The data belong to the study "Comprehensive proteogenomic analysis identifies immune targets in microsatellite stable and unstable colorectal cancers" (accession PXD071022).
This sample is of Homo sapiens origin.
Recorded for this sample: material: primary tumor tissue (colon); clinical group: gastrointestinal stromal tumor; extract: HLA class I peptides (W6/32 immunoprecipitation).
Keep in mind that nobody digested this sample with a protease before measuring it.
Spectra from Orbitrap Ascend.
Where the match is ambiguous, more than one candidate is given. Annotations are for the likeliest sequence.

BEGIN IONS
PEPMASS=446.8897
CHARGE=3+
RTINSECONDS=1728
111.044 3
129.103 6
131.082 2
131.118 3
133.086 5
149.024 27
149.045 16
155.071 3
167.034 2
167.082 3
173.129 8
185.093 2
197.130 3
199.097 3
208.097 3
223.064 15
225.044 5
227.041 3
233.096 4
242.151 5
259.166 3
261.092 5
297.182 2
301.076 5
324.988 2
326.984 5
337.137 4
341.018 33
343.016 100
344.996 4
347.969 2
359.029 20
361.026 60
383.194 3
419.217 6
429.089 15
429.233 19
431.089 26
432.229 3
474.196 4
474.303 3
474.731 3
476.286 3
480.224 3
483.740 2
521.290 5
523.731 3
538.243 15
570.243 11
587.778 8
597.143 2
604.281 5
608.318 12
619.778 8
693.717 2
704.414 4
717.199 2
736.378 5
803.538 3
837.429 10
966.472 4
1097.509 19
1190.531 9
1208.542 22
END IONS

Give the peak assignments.
521.290 -> y4; 608.318 -> y5; 736.378 -> y6; 837.429 -> y7; 419.217 -> y7²⁺; 966.472 -> y8; 483.740 -> y8²⁺; 1097.509 -> y9; 242.151 -> b2; 129.103 -> y1-H2O; 474.731 -> y8-H2O²⁺; 1208.542 -> y10-NH3; 604.281 -> y10-H2O²⁺; 587.778 -> b10-H2O²⁺

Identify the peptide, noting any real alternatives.
IQMETQSSMRK
Confidence: 0.99

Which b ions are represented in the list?
b2.